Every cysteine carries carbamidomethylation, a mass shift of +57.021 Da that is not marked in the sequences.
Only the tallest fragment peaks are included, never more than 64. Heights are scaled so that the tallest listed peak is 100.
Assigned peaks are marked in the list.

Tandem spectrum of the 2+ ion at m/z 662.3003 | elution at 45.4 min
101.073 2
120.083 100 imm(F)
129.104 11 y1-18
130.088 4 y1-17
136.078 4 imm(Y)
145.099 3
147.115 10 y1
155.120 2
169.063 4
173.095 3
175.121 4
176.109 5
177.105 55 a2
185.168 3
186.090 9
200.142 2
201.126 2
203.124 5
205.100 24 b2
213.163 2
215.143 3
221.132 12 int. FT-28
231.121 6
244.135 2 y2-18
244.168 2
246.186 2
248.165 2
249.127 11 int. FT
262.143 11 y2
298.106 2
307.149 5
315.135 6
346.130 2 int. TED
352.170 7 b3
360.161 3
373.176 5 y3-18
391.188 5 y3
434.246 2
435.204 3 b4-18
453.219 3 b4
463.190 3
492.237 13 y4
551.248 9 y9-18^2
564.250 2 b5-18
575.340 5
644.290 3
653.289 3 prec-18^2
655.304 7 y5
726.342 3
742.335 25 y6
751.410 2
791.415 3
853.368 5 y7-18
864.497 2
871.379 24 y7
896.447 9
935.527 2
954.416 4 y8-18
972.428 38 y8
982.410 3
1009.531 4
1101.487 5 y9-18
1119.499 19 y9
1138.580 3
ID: GFFTESYTEDK [near certain, 99%]
Formula: C60H82N12O22 | Precursor error: +14.6 ppm | Cleavages seen: 9 of 10 | Protein match: dTDP-4-dehydrorhamnose 3,5-epimerase (rfbC, A0A2R7ZXA5) | Order taken from the database: G1-F2
Likely interfering peptide: GQEIGITDDFTK, 2+, precursor 662.33. Ions: 186.090 (b2); 248.165 (y2); 315.135 (b3); 726.342 (y6); 896.447 (y8); 1009.531 (y9); 1138.580 (y10)

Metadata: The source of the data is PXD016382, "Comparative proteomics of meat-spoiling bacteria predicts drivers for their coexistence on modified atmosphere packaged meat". Experimental condition: material: bacterial cells; medium: meat simulation medium; time: exponential growth phase. Protease for the digest: trypsin. Mass spectrometer: Q Exactive HF-X. Fragmentation method: HCD.